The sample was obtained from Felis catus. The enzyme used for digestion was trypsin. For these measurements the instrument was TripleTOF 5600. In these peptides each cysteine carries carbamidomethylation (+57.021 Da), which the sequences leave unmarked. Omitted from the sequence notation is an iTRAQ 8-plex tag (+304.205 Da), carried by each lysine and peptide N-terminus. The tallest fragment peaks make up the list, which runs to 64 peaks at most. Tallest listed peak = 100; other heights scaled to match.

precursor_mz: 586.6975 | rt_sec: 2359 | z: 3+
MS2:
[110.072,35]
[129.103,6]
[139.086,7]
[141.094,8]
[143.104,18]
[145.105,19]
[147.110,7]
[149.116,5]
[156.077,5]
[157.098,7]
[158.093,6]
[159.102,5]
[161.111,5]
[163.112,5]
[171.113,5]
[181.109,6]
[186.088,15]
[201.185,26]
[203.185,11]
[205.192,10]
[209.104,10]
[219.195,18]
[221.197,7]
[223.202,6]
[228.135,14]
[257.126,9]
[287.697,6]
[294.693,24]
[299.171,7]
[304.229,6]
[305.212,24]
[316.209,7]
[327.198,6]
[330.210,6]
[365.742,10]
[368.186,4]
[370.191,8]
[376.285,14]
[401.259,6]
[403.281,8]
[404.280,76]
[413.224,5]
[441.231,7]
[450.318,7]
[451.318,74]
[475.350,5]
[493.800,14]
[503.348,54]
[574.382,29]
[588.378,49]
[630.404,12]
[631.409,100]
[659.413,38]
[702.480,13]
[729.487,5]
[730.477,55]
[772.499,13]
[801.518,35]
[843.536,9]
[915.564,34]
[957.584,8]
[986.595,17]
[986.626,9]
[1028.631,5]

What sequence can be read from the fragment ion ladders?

The 3+ precursor ion, m/z 586.6975, has neutral mass 1757.071 Da.

Take water plus a proton (19.018) as the start and read the y series from the C-terminus:
y1 451.318: +432.300 = K(+304.21)
y2 588.378: +137.060 = H
y3 659.413: +71.035 = A
y4 772.499: +113.086 = L/I
y5 843.536: +71.037 = A
y6 957.584: +114.048 = N
y7 1028.631: +71.047 = A
Gap from the last y ion to MH+: 729.45 = a gap, not read here

From the N-terminus, the b series, with one proton (1.007) as its origin:
b1 404.280: +403.273 = V with the terminal +304.21
b2 503.348: +99.068 = V
b3 574.382: +71.034 = A
b4 631.409: +57.027 = G
b5 730.477: +99.068 = V
b6 801.518: +71.041 = A
b7 915.564: +114.046 = N
b8 986.595: +71.031 = A

The matched sequence, VVAGVANALAHK, has a theoretical mass of 1757.077 Da. The ladders do not distinguish L from I.

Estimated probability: 99%
Assigned peaks:
immonium H 110.072
GV-CO internal 129.103
GV internal 157.098
AN-CO internal 158.093
VA internal 171.113
AH-CO internal 181.109
AN internal 186.088
AH internal 209.104
VAG internal 228.135
ANA internal 257.126
y2 2+ 294.693
NAL internal 299.171
tag ion 305.212
y3 2+ 330.210
a1 376.285
b1 404.280
y1 451.318
a2 475.350
b2 503.348
b3 574.382
y2 588.378
b4 631.409
y3 659.413
a5 702.480
b5 730.477
y4 772.499
b6 801.518
y5 843.536
b7 915.564
y6 957.584
b8 986.595
y7 1028.631